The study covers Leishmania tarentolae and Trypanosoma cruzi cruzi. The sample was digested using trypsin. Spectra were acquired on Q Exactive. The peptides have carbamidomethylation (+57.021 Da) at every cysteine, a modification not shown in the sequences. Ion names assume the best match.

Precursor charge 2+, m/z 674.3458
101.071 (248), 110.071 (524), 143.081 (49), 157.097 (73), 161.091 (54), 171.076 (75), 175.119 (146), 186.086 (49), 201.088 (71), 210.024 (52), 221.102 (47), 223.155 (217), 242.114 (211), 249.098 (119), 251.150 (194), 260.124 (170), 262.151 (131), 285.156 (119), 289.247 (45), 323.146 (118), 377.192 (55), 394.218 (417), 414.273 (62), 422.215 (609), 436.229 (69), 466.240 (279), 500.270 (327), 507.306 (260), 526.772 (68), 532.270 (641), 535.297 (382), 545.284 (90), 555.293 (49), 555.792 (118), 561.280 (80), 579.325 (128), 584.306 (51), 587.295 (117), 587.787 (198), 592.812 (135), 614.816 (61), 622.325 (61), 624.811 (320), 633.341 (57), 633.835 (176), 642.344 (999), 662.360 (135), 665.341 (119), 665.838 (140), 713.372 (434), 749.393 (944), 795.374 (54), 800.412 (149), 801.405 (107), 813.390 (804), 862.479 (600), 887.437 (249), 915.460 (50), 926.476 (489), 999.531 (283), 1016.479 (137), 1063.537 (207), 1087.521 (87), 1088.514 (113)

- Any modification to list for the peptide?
  Yes, it has oxidation on M7.

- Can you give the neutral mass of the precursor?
  Subtract 1.00728 from the m/z and multiply the result by 2: 1346.677 Da.

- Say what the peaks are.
  175.119 y1 +R; 262.151 y2 +S; 466.240 y4 +GF; 579.325 y5 +I; 813.390 y7 +SM(+15.99); 926.476 y8 +I; 1063.537 y9 +H; 532.270 y9++; 624.811 y11++ +GQ; 157.097 b2 +VG; 285.156 b3 +Q; 422.215 b4 +H; 535.297 b5 +I; 622.325 b6 +S; 587.295 b11++; 662.360 y6-CH4SO; 749.393 y7-CH4SO; 795.374 y7-H2O; 862.479 y8-CH4SO; 999.531 y9-CH4SO; 500.270 y9-CH4SO++; 587.787 y10-NH3++; 592.812 y11-CH4SO++; 394.218 a4; 507.306 a5; 642.344 precursor-CH4SO++; 665.341 precursor-H2O++; 665.838 precursor-NH3++; 186.086 internal-GQ; 223.155 internal-HI-CO; 251.150 internal-HI; 323.146 internal-GQH; 436.229 internal-GQHI; 101.071 immonium Q; 110.071 immonium H

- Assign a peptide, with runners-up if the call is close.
  1) VGQHISM(+15.99)IGFSR (99%)

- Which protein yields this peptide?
  Pyruvate dehydrogenase E1 component subunit beta (C3747_20g79, A0A2V2XA32, Trypanosoma cruzi), residues 222 to 233; number of other genes with the same peptide: 2.

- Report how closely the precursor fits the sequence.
  The calculated m/z is 674.3455, so the error is +0.4 ppm.